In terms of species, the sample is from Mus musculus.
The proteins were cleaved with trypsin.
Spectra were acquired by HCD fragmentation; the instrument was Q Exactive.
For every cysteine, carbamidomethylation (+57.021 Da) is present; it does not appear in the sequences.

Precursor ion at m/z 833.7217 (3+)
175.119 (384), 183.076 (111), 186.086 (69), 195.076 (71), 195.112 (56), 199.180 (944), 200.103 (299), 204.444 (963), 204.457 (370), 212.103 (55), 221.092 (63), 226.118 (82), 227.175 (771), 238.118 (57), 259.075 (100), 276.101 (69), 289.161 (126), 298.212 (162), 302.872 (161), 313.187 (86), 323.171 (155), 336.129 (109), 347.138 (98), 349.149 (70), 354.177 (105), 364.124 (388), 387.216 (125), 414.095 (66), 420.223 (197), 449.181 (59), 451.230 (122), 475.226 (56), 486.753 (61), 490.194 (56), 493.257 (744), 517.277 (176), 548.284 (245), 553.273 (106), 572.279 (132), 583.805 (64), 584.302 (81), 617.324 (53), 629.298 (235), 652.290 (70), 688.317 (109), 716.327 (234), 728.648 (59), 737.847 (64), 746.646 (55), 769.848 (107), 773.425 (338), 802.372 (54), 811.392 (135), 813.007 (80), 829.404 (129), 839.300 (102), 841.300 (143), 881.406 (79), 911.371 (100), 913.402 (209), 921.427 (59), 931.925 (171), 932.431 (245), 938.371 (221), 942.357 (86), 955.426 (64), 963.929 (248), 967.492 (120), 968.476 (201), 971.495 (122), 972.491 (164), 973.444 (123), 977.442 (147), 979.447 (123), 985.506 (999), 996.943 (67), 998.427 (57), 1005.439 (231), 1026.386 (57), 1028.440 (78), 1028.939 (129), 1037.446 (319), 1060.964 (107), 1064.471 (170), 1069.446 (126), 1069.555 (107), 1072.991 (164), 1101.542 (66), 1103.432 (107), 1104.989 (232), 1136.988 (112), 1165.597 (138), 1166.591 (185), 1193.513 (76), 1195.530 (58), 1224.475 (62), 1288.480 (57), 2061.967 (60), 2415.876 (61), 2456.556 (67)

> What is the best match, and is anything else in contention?
ILAQM(ox)TGTEYM(ox)QDPDEEALRR
Confidence in the match: 0.99

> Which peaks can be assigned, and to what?
y1 (175.119), y6 (773.425), y6 2+ (387.216), y8 (985.506), y8 2+ (493.257), y11 2+ (688.317), y12 2+ (769.848), y15 2+ (913.402), y16 2+ (963.929), y17 2+ (1037.446), y19 2+ (1136.988), b2 (227.175), b3 (298.212), y8-H2O (967.492), y8-NH3 (968.476), y12-CH4SO 2+ (737.847), y15-CH4SO 2+ (881.406), y16-CH4SO 2+ (931.925), y17-CH4SO 2+ (1005.439), y17-H2O 2+ (1028.440), y17-NH3 2+ (1028.939), y19-CH4SO 2+ (1104.989), a2 (199.180), int LAQ (313.187), int AQM(ox) (347.138), y16-CH4SO 2+ M+1 (932.431)

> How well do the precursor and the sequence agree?
m/z calculated: 833.7212. Resulting error: +0.6 ppm.

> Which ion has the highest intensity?
The peak at m/z 985.506 is assigned to y8, which represents the last 8 residues (PDEEALRR), charge 1+.